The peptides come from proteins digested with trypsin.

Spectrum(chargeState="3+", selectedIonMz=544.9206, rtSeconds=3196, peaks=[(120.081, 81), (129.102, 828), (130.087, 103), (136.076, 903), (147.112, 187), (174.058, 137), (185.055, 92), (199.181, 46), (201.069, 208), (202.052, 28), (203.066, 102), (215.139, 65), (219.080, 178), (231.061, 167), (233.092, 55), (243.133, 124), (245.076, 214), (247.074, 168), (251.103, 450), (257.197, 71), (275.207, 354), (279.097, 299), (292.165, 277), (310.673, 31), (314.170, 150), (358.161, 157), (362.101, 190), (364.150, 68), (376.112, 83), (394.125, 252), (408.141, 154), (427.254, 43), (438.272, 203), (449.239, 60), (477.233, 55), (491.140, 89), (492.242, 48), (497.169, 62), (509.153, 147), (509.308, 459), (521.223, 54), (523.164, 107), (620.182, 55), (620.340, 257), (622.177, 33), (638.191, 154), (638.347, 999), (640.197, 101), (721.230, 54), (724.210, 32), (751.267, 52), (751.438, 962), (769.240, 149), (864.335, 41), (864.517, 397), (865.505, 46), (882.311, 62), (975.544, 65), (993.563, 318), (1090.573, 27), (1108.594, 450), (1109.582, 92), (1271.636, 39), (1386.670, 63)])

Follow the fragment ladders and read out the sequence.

The 3+ precursor ion, m/z 544.9206, has neutral mass 1631.740 Da.

y ions: C-terminus first, starting mass water plus a proton (19.018):
y1 147.112: +128.094 = K
y2 275.207: +128.095 = K
y3 438.272: +163.065 = Y
y4 509.308: +71.036 = A
y5 638.347: +129.039 = E
y6 751.438: +113.091 = L/I
y7 864.517: +113.079 = L/I
y8 993.563: +129.046 = E
y9 1108.594: +115.031 = D
y11 1386.670: +278.076 = possibly D + Y, or M + M(+15.99)
Spacing between the final y ion and MH+: 246.08 = possibly D + M

Reading from the N-terminal end, the b series starts at a proton (1.007):
b2 247.074: +246.067 = possibly D + M
b3 362.101: +115.027 = D
b5 640.197: +278.096 = possibly D + Y, or F + M
b6 769.240: +129.043 = E
b7 882.311: +113.071 = L/I

Joining the ladders at b 362.101 and y 1108.594: 163.06 = Y

What the steps support is [gap 246.067]DYDELLEAYKK; they leave the rest open. Each L may be isoleucine.

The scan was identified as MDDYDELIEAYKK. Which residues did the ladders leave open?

246.067 = MD (calculated 246.067)
Calculated mass 1631.739 Da; observed 1631.740 Da.

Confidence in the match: near certain, 99%
Interpreted peaks:
129.102: y1-H2O
130.087: y1-NH3
136.076: immonium Y
147.112: y1
203.066: internal-DD-CO
215.139: internal-EL-CO
219.080: a2
231.061: internal-DD
243.133: internal-EL
245.076: internal-DE
247.074: b2
251.103: internal-DY-CO
257.197: y2-H2O
275.207: y2
279.097: internal-DY
292.165: internal-YK
310.673: y5-H2O^2
314.170: internal-IEA
358.161: internal-DEL
362.101: b3
364.150: internal-EAY
394.125: internal-DDY
408.141: internal-YDE
427.254: internal-LIEA
438.272: y3
477.233: internal-IEAY
492.242: internal-EAYK
509.153: internal-DDYD
509.308: y4
521.223: internal-YDEL
523.164: internal-DYDE
620.340: y5-H2O
622.177: b5-H2O
638.347: y5
640.197: b5
751.438: y6
769.240: b6
864.517: y7
882.311: b7
975.544: y8-H2O
993.563: y8
1090.573: y9-H2O
1108.594: y9
1271.636: y10
1386.670: y11